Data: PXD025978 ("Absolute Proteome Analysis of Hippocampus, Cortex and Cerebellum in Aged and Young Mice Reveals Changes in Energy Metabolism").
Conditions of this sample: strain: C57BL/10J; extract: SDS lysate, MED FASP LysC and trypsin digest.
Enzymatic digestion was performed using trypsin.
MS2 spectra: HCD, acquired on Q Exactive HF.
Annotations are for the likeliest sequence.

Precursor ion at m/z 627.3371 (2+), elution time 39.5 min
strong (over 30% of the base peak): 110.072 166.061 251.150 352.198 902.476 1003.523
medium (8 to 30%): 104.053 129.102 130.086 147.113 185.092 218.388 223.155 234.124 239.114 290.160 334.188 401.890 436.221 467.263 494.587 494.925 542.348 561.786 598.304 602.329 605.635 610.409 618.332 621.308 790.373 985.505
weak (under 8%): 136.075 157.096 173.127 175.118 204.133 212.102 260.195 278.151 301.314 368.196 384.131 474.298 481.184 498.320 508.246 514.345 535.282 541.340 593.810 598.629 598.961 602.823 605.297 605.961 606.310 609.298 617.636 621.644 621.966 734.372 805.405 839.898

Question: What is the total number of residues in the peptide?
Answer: 13 residues.

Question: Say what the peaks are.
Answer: 251.150 -> b2 | 902.476 -> y10 | 352.198 -> b3 | 1003.523 -> y11 | 110.072 -> immonium H | 561.786 -> y12-H2O^2 | 239.114 -> int(HT) | 618.332 -> precursor-H2O^2 | 223.155 -> a2 | 147.113 -> y1 | 129.102 -> y1-H2O | 436.221 -> y4 | 985.505 -> y11-H2O | 130.086 -> y1-NH3 | 104.053 -> immonium M | 334.188 -> b3-H2O | 467.263 -> int(PAGAAV) | 368.196 -> int(PAGAA) | 278.151 -> y2

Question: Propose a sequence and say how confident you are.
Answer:
1. IHTPAGAAVSAMK [almost certain]

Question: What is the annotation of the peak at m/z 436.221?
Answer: The annotation at m/z 436.221 is y4, which stands for the last 4 residues (SAMK), charge 1+.

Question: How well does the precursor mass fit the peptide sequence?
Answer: The m/z should be 627.3372 in theory, so the error is -0.1 ppm.

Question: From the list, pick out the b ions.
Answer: b2 and b3.

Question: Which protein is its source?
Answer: Alpha-adducin (Add1, Q9QYC0), residues 240 to 252.